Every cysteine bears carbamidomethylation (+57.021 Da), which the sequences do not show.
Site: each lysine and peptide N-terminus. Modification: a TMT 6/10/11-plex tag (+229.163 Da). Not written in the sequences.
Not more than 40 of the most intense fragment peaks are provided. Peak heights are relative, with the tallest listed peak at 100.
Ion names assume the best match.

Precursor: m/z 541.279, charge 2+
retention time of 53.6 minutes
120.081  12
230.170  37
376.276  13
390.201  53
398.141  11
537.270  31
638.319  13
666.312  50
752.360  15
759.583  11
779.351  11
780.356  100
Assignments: 390.20 = b1+; 537.27 = b2+; 666.31 = b3+; 780.36 = b4+; 638.32 = a3+; 752.36 = a4+; 120.08 = imm. F; 230.17 = tag ion
Proposed sequence: CFENVLA
Match confidence: fairly high, 90%
Other contenders: n/a
PTMs: only the fixed ones
Molecular formula: C45[13C]4H77N10[15N]O14S
Monoisotopic mass: 1080.5477 Da
Intensity explained: 87%
Cleavages seen: 4 of 6
Taxon: Danio rerio
Neutral mass: 1080.543 Da
Specificity: one end was not made by the enzyme

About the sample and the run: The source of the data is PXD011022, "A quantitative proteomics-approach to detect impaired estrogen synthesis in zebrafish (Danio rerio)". The sample material stems from Danio rerio. Sample conditions: material: liver; time: 21 days exposure. Enzymatic digestion was performed using trypsin. The instrument was Q Exactive.